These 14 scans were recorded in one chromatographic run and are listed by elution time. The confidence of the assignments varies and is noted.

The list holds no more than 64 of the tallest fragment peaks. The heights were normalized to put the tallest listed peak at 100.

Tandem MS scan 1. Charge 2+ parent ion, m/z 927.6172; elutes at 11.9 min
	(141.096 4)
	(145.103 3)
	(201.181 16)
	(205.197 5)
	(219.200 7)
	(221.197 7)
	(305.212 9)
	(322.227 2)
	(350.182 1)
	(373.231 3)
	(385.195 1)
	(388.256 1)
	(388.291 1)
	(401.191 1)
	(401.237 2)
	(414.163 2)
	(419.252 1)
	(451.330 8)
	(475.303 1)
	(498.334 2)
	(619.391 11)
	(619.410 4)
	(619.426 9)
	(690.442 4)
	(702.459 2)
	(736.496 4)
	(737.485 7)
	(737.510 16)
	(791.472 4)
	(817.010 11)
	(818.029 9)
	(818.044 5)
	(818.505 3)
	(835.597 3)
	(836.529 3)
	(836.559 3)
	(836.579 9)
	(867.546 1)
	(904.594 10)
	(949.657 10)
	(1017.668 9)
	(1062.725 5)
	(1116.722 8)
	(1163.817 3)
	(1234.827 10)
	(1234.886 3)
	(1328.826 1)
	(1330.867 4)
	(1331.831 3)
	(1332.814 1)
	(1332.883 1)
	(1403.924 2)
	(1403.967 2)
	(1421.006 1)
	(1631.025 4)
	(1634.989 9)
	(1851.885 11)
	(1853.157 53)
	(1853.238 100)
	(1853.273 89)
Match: [iTRAQ8plex]-K[iTRAQ8plex]VIITAPAK[iTRAQ8plex] selected as M+1
Confidence: strong, 95%
Peak labels:
* 305.21 = tag ion
* 619.41 = y3
* 690.44 = y4
* 737.51 = b1
* 836.58 = b2
* 904.59 = y6
* 949.66 = b3
* 1017.67 = y7
* 1116.72 = y8
* 1163.82 = b5
* 1234.83 = b6
* 1853.24 = precursor

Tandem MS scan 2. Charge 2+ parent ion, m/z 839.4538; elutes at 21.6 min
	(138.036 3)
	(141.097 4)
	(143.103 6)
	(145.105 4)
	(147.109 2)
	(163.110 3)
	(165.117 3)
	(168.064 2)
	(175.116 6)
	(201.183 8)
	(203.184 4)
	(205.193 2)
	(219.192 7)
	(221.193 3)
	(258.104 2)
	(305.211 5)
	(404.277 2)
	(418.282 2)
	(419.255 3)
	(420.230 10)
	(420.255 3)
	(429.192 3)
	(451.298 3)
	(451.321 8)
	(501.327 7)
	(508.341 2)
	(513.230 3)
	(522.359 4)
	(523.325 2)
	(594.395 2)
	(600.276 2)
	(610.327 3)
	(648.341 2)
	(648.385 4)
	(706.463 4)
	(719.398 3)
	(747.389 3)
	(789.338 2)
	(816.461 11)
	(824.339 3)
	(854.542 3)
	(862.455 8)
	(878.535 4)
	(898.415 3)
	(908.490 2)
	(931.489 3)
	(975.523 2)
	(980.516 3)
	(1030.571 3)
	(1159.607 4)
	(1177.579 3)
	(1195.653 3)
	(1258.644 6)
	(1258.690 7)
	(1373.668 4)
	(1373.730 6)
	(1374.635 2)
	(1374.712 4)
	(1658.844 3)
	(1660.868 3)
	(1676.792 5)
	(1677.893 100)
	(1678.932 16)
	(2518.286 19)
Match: [iTRAQ8plex]-DVEVDLSN[Deamidated]QVVR
Confidence: moderate, 80%
Peak labels:
* 175.12 = y1
* 305.21 = tag ion
* 648.34 = b3
* 816.46 = y7
* 862.46 = b5
* 931.49 = y8
* 975.52 = b6
* 1030.57 = y9
* 1159.61 = y10
* 1177.58 = b8
* 1258.64 = y11
* 1677.89 = precursor

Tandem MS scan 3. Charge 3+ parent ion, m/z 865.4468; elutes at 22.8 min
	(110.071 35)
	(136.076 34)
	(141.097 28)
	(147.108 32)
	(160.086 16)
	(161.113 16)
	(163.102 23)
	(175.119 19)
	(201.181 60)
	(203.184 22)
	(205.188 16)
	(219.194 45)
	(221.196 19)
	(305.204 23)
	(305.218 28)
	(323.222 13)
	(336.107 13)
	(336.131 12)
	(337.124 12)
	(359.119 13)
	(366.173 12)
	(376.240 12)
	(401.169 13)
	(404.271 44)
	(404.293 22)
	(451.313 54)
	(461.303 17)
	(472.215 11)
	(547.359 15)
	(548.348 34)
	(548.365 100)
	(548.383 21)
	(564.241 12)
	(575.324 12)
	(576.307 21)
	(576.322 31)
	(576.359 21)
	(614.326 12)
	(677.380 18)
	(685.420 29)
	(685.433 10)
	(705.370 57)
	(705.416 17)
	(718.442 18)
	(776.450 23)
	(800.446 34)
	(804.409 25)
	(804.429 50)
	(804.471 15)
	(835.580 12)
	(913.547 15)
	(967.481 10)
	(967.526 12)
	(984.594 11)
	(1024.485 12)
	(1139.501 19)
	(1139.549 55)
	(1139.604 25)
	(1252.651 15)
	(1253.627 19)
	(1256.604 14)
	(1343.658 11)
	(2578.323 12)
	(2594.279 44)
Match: [iTRAQ8plex]-VGDEVYGDINENALDHPK[iTRAQ8plex] selected as M+1
Confidence: moderate, 65%
Lower-ranked matches: [iTRAQ8plex]-VGDEVYGDIN[Deamidated]ENALDHPK[iTRAQ8plex] [very weak, 20%]
The extra dalton could be deamidation or an isotope peak.
Peak labels, assuming the first:
* 110.07 = Imm-H
* 136.08 = Imm-Y
* 366.17 = int LDH
* 451.31 = y1
* 461.30 = b2
* 548.37 = y2
* 576.32 = b3
* 614.33 = y8^2
* 685.43 = y3
* 705.37 = b4
* 800.45 = y4
* 804.43 = b5
* 913.55 = y5
* 984.59 = y6
* 1139.55 = b8
* 1252.65 = b9

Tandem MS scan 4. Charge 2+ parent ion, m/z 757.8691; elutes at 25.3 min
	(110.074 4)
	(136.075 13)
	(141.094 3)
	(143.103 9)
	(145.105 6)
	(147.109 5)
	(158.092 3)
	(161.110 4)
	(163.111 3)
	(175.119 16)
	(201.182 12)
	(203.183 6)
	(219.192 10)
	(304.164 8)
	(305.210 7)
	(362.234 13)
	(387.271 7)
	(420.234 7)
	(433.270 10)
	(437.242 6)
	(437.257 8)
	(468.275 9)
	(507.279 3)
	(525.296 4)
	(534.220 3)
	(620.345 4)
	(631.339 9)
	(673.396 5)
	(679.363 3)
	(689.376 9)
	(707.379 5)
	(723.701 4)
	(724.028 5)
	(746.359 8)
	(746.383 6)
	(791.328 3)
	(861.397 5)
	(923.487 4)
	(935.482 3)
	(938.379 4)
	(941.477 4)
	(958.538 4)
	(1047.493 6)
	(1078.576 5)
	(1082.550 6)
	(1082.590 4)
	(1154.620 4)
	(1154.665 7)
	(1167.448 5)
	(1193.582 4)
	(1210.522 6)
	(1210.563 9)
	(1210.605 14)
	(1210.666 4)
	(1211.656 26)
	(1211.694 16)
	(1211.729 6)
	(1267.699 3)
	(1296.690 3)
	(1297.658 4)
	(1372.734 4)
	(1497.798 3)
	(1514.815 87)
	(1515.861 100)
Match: [iTRAQ8plex]-YWN[Deamidated]DEDVLR
Confidence: strong, 85%
Peak labels:
* 136.08 = Imm-Y
* 158.09 = y1-NH3
* 175.12 = y1
* 387.27 = y3
* 468.28 = b1
* 631.34 = y5
* 746.36 = y6
* 861.40 = y7
* 1210.52 = b7-NH3

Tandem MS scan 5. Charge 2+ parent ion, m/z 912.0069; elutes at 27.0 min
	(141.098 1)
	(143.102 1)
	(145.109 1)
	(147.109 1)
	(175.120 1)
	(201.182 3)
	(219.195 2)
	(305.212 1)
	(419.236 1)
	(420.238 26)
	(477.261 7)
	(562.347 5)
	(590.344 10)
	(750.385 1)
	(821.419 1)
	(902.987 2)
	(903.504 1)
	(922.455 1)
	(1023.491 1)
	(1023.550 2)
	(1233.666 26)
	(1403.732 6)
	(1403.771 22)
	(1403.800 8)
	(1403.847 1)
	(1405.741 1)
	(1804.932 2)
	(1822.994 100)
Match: [iTRAQ8plex]-N[Deamidated]GIPLTTAAAANFTR
Confidence: strong, 85%
Peak labels:
* 175.12 = y1
* 305.21 = tag ion
* 420.24 = b1
* 477.26 = b2
* 562.35 = a3
* 590.34 = b3
* 750.39 = y7
* 821.42 = y8
* 902.99 = precursor-H2O^2
* 903.50 = precursor-NH3^2
* 1233.67 = y12
* 1403.77 = y14
* 1822.99 = precursor

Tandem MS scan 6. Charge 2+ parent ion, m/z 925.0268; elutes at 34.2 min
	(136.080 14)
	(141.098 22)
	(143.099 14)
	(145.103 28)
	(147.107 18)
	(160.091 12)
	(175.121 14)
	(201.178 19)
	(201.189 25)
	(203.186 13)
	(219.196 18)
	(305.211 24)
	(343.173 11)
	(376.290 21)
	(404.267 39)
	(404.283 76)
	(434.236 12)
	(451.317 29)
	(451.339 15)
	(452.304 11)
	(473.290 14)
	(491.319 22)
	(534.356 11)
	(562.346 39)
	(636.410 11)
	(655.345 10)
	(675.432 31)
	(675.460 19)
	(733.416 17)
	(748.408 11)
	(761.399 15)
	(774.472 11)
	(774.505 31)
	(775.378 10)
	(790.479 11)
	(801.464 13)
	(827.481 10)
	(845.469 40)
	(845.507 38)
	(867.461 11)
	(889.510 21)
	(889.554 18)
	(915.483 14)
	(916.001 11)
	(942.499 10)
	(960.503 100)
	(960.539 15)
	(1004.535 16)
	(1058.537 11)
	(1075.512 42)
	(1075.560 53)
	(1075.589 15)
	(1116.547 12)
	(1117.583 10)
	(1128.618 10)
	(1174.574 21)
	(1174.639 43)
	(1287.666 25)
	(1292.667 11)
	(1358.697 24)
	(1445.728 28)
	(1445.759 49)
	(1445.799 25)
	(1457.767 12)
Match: [iTRAQ8plex]-VSALVN[Deamidated]DTIGTLAGGR
Confidence: very strong, 98%
Peak labels:
* 175.12 = y1
* 305.21 = tag ion
* 343.17 = y4-NH3
* 376.29 = a1
* 404.28 = b1
* 473.29 = y5
* 491.32 = b2
* 534.36 = a3
* 562.35 = b3
* 675.43 = b4
* 774.51 = b5
* 827.48 = y9-H2O
* 845.47 = y9
* 916.00 = precursor-H2O^2
* 942.50 = y10-H2O
* 960.50 = y10
* 1287.67 = y13
* 1445.76 = y15

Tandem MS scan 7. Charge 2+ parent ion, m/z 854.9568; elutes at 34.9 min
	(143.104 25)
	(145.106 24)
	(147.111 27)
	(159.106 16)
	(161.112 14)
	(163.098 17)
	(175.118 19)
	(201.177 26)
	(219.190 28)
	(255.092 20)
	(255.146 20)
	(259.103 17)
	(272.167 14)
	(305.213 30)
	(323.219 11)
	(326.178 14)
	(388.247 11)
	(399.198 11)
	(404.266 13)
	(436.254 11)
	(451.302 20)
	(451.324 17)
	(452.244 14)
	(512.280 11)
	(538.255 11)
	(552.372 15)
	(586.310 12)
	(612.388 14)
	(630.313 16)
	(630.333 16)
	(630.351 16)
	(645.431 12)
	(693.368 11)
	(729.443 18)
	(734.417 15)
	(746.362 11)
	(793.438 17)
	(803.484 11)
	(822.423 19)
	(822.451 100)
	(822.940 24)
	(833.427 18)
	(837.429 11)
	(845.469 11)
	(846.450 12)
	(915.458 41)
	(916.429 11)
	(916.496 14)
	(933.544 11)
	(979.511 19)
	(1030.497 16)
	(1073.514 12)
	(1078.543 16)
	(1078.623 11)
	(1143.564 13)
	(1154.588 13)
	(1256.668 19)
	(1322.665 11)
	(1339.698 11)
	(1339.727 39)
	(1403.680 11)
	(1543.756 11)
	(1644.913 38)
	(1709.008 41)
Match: [iTRAQ8plex]-M[Oxidation]LIDGIDTWAPR selected as M+1
Confidence: very strong, 99%
Peak labels:
* 175.12 = y1
* 255.15 = y2-NH3
* 272.17 = y2
* 326.18 = y3-NH3
* 452.24 = b1
* 630.33 = y5
* 729.44 = b4-CH4SO
* 793.44 = b4
* 822.45 = precursor-CH4SO^2
* 915.46 = y8
* 1030.50 = y9
* 1143.56 = y10
* 1256.67 = y11

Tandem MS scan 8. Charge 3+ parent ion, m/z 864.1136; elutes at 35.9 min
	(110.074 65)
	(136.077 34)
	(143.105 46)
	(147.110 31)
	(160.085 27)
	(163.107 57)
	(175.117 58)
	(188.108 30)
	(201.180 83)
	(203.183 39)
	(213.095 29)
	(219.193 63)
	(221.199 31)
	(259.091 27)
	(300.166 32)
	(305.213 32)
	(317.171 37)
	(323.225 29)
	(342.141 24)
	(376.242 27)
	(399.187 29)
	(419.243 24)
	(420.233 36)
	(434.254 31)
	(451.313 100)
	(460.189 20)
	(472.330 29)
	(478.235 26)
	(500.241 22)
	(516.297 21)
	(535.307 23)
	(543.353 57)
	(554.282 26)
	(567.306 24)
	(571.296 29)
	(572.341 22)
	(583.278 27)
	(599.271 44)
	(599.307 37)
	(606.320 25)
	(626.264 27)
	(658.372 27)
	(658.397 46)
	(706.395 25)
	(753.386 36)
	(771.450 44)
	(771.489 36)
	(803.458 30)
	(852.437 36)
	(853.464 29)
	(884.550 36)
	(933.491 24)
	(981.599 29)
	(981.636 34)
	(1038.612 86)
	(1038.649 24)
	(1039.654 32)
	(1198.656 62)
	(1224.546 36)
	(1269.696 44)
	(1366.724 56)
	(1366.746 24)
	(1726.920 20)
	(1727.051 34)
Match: VTFHNPGVQEDPAC[Carbamidomethyl]GPLLDAIAIR
Confidence: strong, 90%
Peak labels:
* 110.07 = Imm-H
* 175.12 = y1
* 472.33 = y4
* 543.35 = y5
* 658.40 = y6
* 852.44 = b8
* 884.55 = y8
* 981.60 = y9
* 1038.65 = y10
* 1039.65 = y10 13C
* 1198.66 = y11
* 1224.55 = b11
* 1269.70 = y12
* 1366.75 = y13

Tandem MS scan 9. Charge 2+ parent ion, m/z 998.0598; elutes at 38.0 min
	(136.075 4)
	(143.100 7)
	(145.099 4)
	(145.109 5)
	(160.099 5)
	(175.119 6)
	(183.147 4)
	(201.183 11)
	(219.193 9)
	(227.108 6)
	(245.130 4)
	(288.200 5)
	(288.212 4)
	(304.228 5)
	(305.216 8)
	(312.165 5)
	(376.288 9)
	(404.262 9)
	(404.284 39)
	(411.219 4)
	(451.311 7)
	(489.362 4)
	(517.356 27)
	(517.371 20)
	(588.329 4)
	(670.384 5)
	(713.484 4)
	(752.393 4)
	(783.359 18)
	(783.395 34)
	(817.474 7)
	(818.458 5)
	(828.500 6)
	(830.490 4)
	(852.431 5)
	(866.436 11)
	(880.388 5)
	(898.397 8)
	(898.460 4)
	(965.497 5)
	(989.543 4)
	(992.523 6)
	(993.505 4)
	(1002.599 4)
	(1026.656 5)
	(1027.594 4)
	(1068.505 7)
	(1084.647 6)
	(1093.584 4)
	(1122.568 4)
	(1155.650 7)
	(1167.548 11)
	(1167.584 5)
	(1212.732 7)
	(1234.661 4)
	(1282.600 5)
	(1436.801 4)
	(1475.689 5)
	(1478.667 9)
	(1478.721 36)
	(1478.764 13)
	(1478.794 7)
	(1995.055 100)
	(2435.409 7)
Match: [iTRAQ8plex]-VLPVDVVAN[Deamidated]MYQVSR
Confidence: strong, 90%
Peak labels:
* 136.08 = Imm-Y
* 175.12 = y1
* 376.29 = a1
* 404.28 = b1
* 489.36 = a2
* 517.37 = b2
* 713.48 = b4
* 783.40 = y6
* 828.50 = b5
* 880.39 = y7-H2O
* 898.40 = y7
* 989.54 = precursor-NH3^2
* 1026.66 = b7
* 1068.51 = y9
* 1167.58 = y10
* 1212.73 = b9
* 1282.60 = y11
* 1478.72 = y13

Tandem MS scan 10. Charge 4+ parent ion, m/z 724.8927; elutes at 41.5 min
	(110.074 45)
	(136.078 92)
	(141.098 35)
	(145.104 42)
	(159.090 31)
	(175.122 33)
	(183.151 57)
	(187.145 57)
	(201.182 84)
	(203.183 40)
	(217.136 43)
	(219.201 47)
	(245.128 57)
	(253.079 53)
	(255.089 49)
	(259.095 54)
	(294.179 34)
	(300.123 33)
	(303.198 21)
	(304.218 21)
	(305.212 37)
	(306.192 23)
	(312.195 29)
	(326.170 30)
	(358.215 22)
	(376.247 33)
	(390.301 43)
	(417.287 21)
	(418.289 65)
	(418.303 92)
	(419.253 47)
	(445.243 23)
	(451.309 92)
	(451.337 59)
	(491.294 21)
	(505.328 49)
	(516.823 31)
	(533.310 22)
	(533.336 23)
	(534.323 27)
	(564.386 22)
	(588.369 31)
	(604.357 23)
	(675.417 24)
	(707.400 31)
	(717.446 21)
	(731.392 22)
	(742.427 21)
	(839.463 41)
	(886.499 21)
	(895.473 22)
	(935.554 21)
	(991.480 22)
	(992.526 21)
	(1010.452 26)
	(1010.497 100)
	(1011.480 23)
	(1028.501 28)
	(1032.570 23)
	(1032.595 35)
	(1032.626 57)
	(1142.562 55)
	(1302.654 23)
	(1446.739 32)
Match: [iTRAQ8plex]-ISSDSTDPLTIETSLPFISHK[iTRAQ8plex]
Confidence: strong, 85%
Peak labels:
* 110.07 = Imm-H
* 305.21 = tag ion
* 312.20 = int PLT
* 358.22 = int LPF
* 390.30 = a1
* 418.30 = b1
* 505.33 = b2
* 516.82 = y6^2
* 588.37 = y2
* 675.42 = y3
* 707.40 = b4
* 886.50 = y13-H2O^2
* 895.47 = b6
* 935.55 = y5
* 1010.50 = b7
* 1032.63 = y6

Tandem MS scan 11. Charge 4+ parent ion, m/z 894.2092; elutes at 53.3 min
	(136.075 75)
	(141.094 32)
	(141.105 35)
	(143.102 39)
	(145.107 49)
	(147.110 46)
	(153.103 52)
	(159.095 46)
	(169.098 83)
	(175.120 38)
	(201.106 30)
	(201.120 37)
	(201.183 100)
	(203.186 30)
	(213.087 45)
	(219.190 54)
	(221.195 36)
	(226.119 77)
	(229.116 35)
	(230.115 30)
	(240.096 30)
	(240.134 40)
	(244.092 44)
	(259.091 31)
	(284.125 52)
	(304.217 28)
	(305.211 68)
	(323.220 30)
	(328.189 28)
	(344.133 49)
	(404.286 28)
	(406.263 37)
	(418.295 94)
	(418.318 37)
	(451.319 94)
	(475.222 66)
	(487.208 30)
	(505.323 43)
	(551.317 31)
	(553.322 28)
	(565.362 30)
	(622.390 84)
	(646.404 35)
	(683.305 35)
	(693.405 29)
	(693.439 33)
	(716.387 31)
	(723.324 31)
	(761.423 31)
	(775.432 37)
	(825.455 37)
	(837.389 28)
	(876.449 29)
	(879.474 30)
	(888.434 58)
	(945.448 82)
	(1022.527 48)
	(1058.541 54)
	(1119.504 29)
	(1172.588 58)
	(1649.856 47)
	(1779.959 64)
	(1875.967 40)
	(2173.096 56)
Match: [iTRAQ8plex]-TYFGN[Deamidated]GINFGDGYVEVLAATQTAGEAGNK[iTRAQ8plex]
Confidence: strong, 90%
Peak labels:
* 136.08 = Imm-Y
* 230.12 = int TAG
* 305.21 = tag ion
* 328.19 = int VEV
* 406.26 = b1
* 451.32 = y1
* 551.32 = b2-H2O
* 565.36 = y2
* 622.39 = y3
* 716.39 = b3
* 879.47 = y6
* 888.43 = b5
* 945.45 = b6
* 1058.54 = b7
* 1172.59 = b8

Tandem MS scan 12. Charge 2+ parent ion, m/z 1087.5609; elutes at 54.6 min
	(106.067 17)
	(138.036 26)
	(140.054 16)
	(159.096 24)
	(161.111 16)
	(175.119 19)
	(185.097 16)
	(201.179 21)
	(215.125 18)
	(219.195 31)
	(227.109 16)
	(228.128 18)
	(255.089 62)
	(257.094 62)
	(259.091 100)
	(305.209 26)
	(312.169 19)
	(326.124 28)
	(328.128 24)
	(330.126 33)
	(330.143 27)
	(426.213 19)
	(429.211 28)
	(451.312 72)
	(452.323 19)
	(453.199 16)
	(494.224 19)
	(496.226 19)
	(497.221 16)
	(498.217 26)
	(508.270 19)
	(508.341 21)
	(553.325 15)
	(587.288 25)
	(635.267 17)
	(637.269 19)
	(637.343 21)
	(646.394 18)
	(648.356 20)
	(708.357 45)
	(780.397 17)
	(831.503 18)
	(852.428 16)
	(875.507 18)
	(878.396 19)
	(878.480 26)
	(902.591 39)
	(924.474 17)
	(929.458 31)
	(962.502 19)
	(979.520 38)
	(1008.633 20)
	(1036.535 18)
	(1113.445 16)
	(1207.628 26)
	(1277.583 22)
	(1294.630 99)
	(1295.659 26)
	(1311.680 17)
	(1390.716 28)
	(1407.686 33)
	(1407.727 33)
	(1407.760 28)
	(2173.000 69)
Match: [iTRAQ8plex]-AVC[Carbamidomethyl]MISNNTAVAEVFSR selected as M+1
Confidence: very strong, 99%
Peak labels:
* 175.12 = y1
* 330.14 = int NNT
* 429.21 = int ISNN
* 637.34 = y5
* 708.36 = y6
* 878.48 = y8
* 962.50 = y9-NH3
* 979.52 = y9
* 1207.63 = y11
* 1294.63 = y12
* 1295.66 = b9
* 1390.72 = y13-NH3
* 1407.73 = y13

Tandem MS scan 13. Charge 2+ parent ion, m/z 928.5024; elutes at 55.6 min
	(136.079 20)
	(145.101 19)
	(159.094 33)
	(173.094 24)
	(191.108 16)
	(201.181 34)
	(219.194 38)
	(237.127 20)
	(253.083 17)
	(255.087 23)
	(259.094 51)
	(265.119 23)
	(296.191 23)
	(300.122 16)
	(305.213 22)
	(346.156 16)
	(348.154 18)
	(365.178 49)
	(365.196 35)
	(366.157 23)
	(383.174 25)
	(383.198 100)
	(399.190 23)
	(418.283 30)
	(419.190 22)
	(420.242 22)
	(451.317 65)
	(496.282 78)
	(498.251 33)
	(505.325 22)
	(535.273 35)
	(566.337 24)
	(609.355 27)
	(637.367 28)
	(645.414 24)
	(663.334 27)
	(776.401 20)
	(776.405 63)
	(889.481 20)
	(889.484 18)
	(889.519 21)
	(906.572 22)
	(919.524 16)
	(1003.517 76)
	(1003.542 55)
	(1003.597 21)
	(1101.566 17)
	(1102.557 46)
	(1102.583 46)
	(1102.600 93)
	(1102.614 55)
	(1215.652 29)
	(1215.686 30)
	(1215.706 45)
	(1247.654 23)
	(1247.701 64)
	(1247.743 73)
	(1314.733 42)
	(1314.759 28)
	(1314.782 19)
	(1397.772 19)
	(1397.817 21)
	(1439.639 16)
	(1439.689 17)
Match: [iTRAQ8plex]-DDQILNVLVTYTAS
Confidence: very strong, 99%
Peak labels:
* 305.21 = tag ion
* 420.24 = b1
* 535.27 = b2
* 663.33 = b3
* 776.41 = b4
* 889.48 = b5
* 1003.54 = b6
* 1102.60 = b7
* 1215.69 = b8
* 1314.76 = b9
* 1397.77 = b10-H2O

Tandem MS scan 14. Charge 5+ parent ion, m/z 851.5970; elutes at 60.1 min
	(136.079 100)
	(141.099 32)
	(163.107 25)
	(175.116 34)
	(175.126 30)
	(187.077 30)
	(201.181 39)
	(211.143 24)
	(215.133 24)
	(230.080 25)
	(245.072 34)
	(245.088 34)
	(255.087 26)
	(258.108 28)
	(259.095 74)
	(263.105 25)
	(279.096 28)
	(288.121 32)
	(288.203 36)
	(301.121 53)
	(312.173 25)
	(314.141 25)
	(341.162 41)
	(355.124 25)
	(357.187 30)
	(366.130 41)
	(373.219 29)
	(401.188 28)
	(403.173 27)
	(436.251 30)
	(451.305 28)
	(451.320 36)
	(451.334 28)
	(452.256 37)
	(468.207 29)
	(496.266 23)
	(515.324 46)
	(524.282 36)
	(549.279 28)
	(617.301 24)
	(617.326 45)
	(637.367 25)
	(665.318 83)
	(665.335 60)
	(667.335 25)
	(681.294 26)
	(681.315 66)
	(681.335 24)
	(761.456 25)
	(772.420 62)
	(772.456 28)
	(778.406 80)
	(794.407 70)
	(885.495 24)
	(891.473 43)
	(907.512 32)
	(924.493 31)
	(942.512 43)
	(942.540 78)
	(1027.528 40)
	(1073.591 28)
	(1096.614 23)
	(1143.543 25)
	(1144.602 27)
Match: [iTRAQ8plex]-M[Oxidation]NDLLSADGQEFFTSYDEVYDSFDAMGLQENLLR
Confidence: moderate, 70%
Lower-ranked matches: [iTRAQ8plex]-M[Oxidation]NDLLTADGQDFFTSYDEVYDSFDAMGLQENLLR [very weak, 20%]
The fragments do not clearly separate these candidates.
Peak labels, assuming the first:
* 175.12 = y1
* 288.20 = y2
* 366.13 = int SYD
* 452.26 = b1
* 515.32 = y4
* 681.32 = b3
* 772.42 = y6
* 794.41 = b4
* 942.54 = y8
* 1073.59 = y9
* 1144.60 = y10

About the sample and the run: Material from Arachis hypogaea was analysed. Conditions of this sample: run type: fraction series; material: shell; extract: high-pH reversed-phase peptide fraction; itraq channels: mixed treatment conditions. For digestion, trypsin was used. Mass spectrometer: TripleTOF 5600.